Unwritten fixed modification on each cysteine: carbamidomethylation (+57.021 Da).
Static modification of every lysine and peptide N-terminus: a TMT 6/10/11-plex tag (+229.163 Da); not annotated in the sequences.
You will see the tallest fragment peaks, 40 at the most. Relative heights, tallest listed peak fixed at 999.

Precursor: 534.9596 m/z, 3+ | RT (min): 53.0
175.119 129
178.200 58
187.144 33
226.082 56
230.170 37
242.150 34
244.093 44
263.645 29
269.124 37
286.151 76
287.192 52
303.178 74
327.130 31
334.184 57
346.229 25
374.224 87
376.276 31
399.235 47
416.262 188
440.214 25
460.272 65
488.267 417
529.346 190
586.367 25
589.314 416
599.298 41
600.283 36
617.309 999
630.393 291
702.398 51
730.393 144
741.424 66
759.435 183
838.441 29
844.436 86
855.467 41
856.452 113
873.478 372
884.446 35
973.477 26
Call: GSNELNETLLQR
Estimated probability: 0.99
Modifications: only the fixed ones | Formula: C64[13C]4H116N19[15N]O24 | Precursor mass error: -0.4 ppm | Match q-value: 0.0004 | Source protein: Aromatic-L-amino-acid decarboxylase (Ddc, O88533) | Protein's organism: Mus musculus | Measured neutral mass: 1601.857 Da | Residues whose order the peaks leave open: none
Marked peaks: y1 at 175.119, internal NE-H2O at 226.082, intact tag at 230.170, internal LQ at 242.150, internal NE at 244.093, y2-NH3 at 286.151, b1 at 287.192, y2 at 303.178, a2 at 346.229, b2 at 374.224, y3-NH3 at 399.235, y3 at 416.262, a3 at 460.272, b3 at 488.267, y4 at 529.346, a4 at 589.314, b4-H2O at 599.298, b4-NH3 at 600.283, b4 at 617.309, y5 at 630.393, a5 at 702.398, b5 at 730.393, y6-H2O at 741.424, y6 at 759.435, b6 at 844.436, y7-H2O at 855.467, y7-NH3 at 856.452, y7 at 873.478, b7 at 973.477

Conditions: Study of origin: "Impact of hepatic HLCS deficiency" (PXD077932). The sample was sourced from Mus musculus. Sample conditions: run type: fraction series; material: liver; genotype: Hlcs floxed; time: 24 h fasted; tmt mix: eGFP-injected control and iCre-injected Hlcs liver knockout; fraction: 19. Enzymatic digestion was performed using trypsin. The peptide ions were fragmented by HCD; the mass spectrometer was Orbitrap Fusion Lumos.